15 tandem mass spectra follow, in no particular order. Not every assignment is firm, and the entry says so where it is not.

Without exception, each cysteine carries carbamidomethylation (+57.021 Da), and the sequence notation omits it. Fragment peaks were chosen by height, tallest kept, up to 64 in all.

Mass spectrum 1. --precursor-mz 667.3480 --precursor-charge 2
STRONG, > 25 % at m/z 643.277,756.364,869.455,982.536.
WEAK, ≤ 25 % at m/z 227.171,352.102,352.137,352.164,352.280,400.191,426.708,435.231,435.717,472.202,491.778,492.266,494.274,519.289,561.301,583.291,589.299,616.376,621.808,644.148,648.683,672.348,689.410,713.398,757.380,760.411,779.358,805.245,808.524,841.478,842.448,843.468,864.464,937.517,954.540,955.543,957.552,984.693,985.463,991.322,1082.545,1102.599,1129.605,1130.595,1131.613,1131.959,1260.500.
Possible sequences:
1) RQDNEILIFW [99%]
Modified residues: none
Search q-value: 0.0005
Taxon: Homo sapiens
Peak annotations:
352.16: y2
400.19: b3
426.71: b7-NH3 2+
435.23: b7 2+
472.20: internal-DNEI
491.78: b8 2+
643.28: b5
756.36: b6
869.46: b7
954.54: a8
982.54: b8
1129.61: b9

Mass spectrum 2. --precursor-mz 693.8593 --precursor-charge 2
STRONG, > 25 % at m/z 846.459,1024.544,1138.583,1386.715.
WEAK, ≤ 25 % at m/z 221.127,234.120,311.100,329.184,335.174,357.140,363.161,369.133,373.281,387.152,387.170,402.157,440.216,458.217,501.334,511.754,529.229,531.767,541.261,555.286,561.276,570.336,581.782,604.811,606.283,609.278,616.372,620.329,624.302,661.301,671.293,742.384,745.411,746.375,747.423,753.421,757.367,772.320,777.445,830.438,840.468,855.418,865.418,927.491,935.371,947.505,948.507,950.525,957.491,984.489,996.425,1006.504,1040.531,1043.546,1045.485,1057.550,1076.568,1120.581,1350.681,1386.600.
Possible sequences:
1) ETVQT[Dehydrated]TEDQILK [55%]
2) ET[Dehydrated]VQTTEDQILK [15%]
3) E[Dehydrated]TVQTTEDQILK [5%]
The doubt is over which residue is modified.
Peak annotations, assuming the first:
329.18: internal-TVQ
373.28: y3
440.22: b4-H2O
458.22: b4
501.33: y4
541.26: b5
616.37: y5
620.33: y11-H2O 2+
624.30: b6-H2O
745.41: y6
846.46: y7
996.43: b9-H2O
1040.53: y9-NH3
1057.55: y9
1386.72: precursor

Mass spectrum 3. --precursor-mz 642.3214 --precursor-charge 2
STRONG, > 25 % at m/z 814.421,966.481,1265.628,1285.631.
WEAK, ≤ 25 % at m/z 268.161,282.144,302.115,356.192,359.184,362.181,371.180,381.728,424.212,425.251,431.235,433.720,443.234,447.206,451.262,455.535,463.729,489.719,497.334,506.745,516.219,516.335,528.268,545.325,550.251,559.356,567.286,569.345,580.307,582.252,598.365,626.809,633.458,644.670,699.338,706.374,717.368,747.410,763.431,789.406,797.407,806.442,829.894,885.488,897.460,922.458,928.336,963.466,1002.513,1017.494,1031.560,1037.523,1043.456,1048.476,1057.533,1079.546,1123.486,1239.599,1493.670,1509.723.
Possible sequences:
1) DIAST[Dehydrated]PHELYR [85%]
Modified residues: dehydration on T5
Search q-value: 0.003
Taxon: Homo sapiens
Peak annotations:
282.14: b3-H2O
359.18: y5 2+
451.26: y3
528.27: y9 2+
567.29: b6
580.31: y4
717.37: y5
797.41: y6-NH3
814.42: y6
897.46: y7
966.48: y8-H2O
1037.52: y9-H2O

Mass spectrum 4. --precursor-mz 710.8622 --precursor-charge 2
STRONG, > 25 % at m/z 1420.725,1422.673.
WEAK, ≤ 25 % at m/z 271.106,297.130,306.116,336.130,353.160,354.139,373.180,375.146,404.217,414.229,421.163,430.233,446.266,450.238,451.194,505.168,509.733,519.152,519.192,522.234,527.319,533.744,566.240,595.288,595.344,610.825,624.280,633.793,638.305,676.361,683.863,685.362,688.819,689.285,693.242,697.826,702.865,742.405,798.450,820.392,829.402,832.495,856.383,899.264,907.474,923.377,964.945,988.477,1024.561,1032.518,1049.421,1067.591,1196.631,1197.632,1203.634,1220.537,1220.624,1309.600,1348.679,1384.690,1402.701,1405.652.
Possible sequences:
1) HSQ[Deamidated]PATPTPLQSR [65%]
Peak annotations:
336.13: b3-H2O
354.14: b3
373.18: y3-NH3
451.19: b4
522.23: b5
798.45: y7
1067.59: y10
1196.63: y11
1197.63: y11 M+1
1420.73: precursor

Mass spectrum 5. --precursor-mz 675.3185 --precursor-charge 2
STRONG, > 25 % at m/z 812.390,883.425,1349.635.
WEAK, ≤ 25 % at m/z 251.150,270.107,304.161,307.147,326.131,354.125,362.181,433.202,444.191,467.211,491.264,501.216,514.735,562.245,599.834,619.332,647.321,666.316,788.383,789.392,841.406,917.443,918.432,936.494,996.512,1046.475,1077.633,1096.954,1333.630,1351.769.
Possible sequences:
1) AVEPQLQEEER with a sodium ion in place of a proton (+21.982 Da); the site is not settled [40%]
Peak annotations:
304.16: y2
433.20: y3
562.25: y4
666.32: precursor-H2O 2+
788.38: b7
1046.48: b9
1349.64: precursor

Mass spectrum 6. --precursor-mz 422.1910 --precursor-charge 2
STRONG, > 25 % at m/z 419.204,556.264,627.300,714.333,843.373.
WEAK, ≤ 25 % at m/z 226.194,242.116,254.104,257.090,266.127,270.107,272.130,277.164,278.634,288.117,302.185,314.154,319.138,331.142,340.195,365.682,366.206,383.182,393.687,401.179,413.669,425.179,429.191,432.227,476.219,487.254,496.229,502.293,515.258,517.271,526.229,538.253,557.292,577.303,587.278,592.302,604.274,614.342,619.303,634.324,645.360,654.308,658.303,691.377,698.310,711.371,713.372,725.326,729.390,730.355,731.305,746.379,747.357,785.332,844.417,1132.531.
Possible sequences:
1) DTAHD[Dehydrated]FR [65%]
Peak annotations:
270.11: b3-H2O
278.63: y4 2+
288.12: b3
314.15: y5 2+
419.20: y3
425.18: b4
538.25: y4-H2O
556.26: y4
627.30: y5
843.37: precursor

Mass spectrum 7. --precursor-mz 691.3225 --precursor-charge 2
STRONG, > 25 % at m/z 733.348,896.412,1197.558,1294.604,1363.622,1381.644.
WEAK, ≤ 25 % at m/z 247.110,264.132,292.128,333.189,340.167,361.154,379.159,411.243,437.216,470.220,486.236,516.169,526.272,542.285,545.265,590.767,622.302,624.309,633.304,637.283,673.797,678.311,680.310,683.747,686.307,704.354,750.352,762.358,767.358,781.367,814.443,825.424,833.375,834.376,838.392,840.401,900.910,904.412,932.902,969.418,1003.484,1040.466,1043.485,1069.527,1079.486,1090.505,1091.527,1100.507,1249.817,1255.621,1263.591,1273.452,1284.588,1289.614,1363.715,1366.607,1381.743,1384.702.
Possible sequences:
1) QYSVAFCN[Deamidated]HVR [90%]
Modified residues: deamidation on N8
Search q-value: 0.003
Taxon: Homo sapiens
Peak annotations:
264.13: a2
292.13: b2
361.15: b3-H2O
379.16: b3
411.24: y3
526.27: y4
678.31: b6-H2O
686.31: y5
833.38: y6
904.41: y7
1003.48: y8
1090.51: y9

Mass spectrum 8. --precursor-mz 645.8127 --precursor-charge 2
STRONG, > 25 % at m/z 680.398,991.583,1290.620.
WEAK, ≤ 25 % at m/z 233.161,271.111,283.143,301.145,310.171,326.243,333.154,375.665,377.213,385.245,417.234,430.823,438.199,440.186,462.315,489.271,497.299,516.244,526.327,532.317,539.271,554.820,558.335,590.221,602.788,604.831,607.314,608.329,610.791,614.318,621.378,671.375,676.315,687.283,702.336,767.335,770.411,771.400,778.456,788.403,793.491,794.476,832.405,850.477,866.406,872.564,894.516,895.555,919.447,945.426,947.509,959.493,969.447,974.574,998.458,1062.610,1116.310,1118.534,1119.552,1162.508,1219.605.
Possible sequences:
1) ATAQMLEVMFK + a sodium ion in place of a proton (+21.982 Da) (site open) [40%]
Peak annotations:
767.34: b7
788.40: y6
866.41: b8
919.45: y7
1118.53: y9
1219.61: y10
1290.62: precursor

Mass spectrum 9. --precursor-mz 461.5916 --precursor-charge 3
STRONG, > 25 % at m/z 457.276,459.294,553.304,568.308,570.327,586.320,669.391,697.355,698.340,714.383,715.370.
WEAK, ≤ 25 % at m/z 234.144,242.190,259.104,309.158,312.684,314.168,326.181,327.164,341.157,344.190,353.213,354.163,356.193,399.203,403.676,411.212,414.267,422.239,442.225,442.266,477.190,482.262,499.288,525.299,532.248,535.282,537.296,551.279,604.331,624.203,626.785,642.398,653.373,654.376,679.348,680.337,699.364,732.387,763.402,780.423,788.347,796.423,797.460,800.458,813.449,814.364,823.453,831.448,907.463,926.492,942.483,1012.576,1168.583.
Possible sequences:
1) KLEAQVQELQS[Dehydrated]K [70%]
Peak annotations:
242.19: b2
326.18: y3-H2O
327.16: y3-NH3
344.19: y3
353.21: b3-H2O
356.19: internal-QVQ
442.27: b4
457.28: y4
553.30: b5-NH3
568.31: y5-H2O
570.33: b5
586.32: y5
669.39: b6
697.36: y6-NH3
714.38: y6
780.42: b7-NH3
796.42: y7-NH3
797.46: b7
813.45: y7
926.49: b8

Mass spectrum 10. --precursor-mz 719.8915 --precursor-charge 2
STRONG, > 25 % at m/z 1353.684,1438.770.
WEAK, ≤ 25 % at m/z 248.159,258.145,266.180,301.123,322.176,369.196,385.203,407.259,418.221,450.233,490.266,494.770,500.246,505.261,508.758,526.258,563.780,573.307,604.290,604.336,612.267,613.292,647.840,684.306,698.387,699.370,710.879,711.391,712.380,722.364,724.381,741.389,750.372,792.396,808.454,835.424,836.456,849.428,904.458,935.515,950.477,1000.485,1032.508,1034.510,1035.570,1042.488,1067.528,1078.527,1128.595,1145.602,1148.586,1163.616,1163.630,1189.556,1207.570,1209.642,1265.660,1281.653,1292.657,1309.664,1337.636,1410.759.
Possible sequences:
1) LT[Dehydrated]PLQYHVTQEK [85%]
Modified residues: dehydration on T2
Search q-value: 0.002
Taxon: Homo sapiens
Peak annotations:
258.15: y2-H2O
407.26: b4
418.22: b7 2+
505.26: y4
573.31: y9 2+
604.34: y5
698.39: b6
710.88: precursor-H2O 2+
741.39: y6
904.46: y7
1032.51: y8
1035.57: b9
1145.60: y9
1163.62: b10
1292.66: b11
1438.77: precursor

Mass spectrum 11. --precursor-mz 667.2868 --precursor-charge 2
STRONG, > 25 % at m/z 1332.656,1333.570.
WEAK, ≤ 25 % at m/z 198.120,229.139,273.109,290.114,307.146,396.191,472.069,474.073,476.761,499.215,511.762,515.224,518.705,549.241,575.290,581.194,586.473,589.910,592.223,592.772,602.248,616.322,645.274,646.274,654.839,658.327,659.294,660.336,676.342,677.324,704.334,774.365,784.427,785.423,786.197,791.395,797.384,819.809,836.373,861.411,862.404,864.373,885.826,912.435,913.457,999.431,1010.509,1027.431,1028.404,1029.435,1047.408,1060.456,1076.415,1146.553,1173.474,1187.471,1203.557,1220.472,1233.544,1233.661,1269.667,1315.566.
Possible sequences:
1) TRPGYECYCK [85%]
Modified residues: only the fixed ones
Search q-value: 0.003
Taxon: Homo sapiens
Peak annotations:
290.11: y2-NH3
307.15: y2
575.29: b5
676.34: a6
704.33: b6
836.37: a7
864.37: b7
999.43: a8
1027.43: b8
1076.42: y8
1187.47: b9
1333.57: precursor

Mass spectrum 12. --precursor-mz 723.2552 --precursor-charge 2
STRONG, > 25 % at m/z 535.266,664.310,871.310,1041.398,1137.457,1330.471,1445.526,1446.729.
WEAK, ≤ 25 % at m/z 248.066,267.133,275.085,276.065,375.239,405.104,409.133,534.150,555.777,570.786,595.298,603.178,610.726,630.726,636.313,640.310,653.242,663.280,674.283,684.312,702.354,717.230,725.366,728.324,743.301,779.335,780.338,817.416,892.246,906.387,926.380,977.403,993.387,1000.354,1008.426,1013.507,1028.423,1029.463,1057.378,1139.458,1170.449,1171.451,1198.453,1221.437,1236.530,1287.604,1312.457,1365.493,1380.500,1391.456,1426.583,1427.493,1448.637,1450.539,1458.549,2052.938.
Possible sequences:
1) N[Deamidated]CEDM[Oxidation]DECSIR [98%]
Modified residues: deamidation on N1 and oxidation on M5
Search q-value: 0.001
Taxon: Homo sapiens
Peak annotations:
276.07: b2
375.24: y3
405.10: b3
535.27: y4
664.31: y5
779.34: y6
926.38: y7
977.40: y8-CH4SO
1041.40: y8
1170.45: y9
1171.45: y9 M+1
1312.46: y10-H2O
1330.47: y10

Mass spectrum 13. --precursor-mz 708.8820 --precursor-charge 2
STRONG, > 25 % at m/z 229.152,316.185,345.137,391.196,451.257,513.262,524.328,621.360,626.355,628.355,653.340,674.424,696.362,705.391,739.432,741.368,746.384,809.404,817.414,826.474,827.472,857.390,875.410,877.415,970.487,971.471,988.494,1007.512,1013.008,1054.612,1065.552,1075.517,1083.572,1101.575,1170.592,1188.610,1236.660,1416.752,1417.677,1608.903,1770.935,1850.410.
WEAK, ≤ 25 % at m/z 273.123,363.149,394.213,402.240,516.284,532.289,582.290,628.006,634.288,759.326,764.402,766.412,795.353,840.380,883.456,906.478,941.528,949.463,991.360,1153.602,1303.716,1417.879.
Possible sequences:
1) SSTSPTTNVLLSPL [90%]
Modified residues: none
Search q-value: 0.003
Taxon: Homo sapiens
Peak annotations:
229.15: y2
316.19: y3
345.14: b4-H2O
363.15: b4
513.26: internal-PTTNV
857.39: b9-H2O
875.41: b9
970.49: b10-H2O
971.47: b10-NH3
988.49: b10
1054.61: y10
1083.57: b11-H2O
1101.58: b11
1170.59: b12-H2O
1188.61: b12
1416.75: precursor

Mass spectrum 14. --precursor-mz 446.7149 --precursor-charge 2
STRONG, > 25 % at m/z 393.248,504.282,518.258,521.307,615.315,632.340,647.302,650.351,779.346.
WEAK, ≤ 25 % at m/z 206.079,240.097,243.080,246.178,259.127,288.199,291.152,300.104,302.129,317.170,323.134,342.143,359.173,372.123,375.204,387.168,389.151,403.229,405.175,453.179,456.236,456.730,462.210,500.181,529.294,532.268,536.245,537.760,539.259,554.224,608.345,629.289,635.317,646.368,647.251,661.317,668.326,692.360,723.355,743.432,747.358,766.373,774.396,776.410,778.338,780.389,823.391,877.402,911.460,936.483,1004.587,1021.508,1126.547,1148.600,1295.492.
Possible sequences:
1) [Glu->pyro-Glu]-EMEQFVK [45%]
Peak annotations:
243.08: b2
246.18: y2
317.17: y5-NH3 2+
372.12: b3
375.20: internal-QFV
387.17: internal-EQF-H2O
389.15: internal-MEQ
393.25: y3
405.18: internal-EQF
500.18: b4
504.28: y4-NH3
521.31: y4
632.34: y5-H2O
647.25: b5
650.35: y5

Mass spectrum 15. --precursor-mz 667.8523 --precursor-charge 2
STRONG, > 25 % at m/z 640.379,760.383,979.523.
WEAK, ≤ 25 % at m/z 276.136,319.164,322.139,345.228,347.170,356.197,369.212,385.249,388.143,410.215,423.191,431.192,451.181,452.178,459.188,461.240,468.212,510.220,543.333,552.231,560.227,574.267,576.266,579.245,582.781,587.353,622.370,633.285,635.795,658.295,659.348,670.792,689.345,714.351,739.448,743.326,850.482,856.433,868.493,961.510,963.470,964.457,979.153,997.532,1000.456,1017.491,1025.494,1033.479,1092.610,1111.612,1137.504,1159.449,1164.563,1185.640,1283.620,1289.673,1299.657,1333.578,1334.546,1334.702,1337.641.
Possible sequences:
1) NQLEE[Dehydrated]VPSALPR [75%]
2) NQLE[Dehydrated]EVPSALPR [10%]
The doubt is over which residue is modified.
Taxon: Homo sapiens
Peak annotations, assuming the first:
356.20: b3
369.21: internal-PSAL
468.21: b4-NH3
543.33: y5
579.25: b5-NH3
622.37: y6-H2O
640.38: y6
659.35: precursor-NH3 2+
739.45: y7
850.48: y8
961.51: y9-H2O
979.52: y9
1092.61: y10
1334.70: precursor

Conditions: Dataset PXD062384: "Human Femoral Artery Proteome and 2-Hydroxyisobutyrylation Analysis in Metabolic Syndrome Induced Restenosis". This one is from Homo sapiens. The proteins were cleaved with trypsin. Analysis was carried out on timsTOF Pro. Fragment m/z values are singly charged equivalents where a charge could be assigned, and as recorded otherwise.